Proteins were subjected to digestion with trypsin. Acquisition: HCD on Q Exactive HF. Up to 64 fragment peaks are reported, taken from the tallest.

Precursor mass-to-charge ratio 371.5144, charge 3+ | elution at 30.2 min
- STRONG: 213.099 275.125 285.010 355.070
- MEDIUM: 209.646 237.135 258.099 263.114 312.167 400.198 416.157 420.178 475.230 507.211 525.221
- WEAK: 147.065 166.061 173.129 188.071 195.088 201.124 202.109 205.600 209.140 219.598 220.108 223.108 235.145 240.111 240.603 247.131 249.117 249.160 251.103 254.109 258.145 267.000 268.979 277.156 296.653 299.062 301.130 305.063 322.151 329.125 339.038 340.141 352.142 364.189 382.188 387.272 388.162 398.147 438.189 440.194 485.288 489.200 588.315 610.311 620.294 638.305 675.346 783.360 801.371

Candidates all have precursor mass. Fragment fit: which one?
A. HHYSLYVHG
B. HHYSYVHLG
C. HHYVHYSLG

HHYSLYVHG, listed as A. Per candidate, the matched b and y ions number 12 for A, 7 for B and 4 for C.

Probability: 99%
Ion assignments: internal SL-CO at 173.129, y2-H2O at 195.088, internal SL at 201.124, internal VH-CO at 209.140, y2 at 213.099, b3++ at 219.598, internal YS-CO at 223.108, internal VH at 237.135, a2 at 247.131, internal LY-CO at 249.160, internal YS at 251.103, b4-H2O++ at 254.109, b4++ at 263.114, b2 at 275.125, internal LY at 277.156, internal HY at 301.130, y3 at 312.167, internal YSL at 364.189, internal HYS at 388.162, internal YVH at 400.198, b3-H2O at 420.178, b3 at 438.189, y4 at 475.230, b4-H2O at 507.211, b4 at 525.221, y5 at 588.315, a5 at 610.311, b5-H2O at 620.294, b5 at 638.305, y6 at 675.346, b6-H2O at 783.360, b6 at 801.371